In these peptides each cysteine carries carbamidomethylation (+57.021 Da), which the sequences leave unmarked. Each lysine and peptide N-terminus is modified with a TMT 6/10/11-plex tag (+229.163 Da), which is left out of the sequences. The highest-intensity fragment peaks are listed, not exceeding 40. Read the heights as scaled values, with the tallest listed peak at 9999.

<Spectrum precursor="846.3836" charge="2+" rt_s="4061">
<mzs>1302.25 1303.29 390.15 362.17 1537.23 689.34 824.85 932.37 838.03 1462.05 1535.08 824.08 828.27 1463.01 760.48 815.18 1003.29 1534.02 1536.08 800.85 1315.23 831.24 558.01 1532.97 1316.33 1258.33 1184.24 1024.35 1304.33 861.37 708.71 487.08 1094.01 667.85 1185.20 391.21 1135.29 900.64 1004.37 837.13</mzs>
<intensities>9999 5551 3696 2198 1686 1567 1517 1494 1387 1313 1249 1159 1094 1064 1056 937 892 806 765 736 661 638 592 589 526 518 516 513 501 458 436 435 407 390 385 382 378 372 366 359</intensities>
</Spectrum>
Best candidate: CPAMATYCMTTR (prob. 99%)
Mass error: +1.4 ppm
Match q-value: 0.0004
Residues whose order the peaks leave open: T10-R12
Assignments:
* 362.17 = a1
* 390.15 = b1
* 391.21 = b1 M+1
* 487.08 = b2
* 558.01 = b3
* 689.34 = b4
* 760.48 = b5
* 831.24 = y6
* 837.13 = parent-H2O^2
* 861.37 = b6
* 932.37 = y7
* 1003.29 = y8
* 1004.37 = y8 M+1
* 1024.35 = b7
* 1184.24 = b8
* 1185.20 = b8 M+1
* 1302.25 = y11
* 1303.29 = y11 M+1
* 1315.23 = b9
* 1316.33 = b9 M+1

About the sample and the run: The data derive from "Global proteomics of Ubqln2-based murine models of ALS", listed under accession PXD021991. Species listed for the study: Homo sapiens and Mus musculus. Sample details: material: hippocampus; tmt channels: Ubqln2 knockout and wild type littermates mixed; method: TMT10-plex SPS-MS3, Orbitrap Fusion; fraction: 9. Digested with trypsin. Fragmentation method: CID. MS2 resolution: low (0.5 m/z tolerance).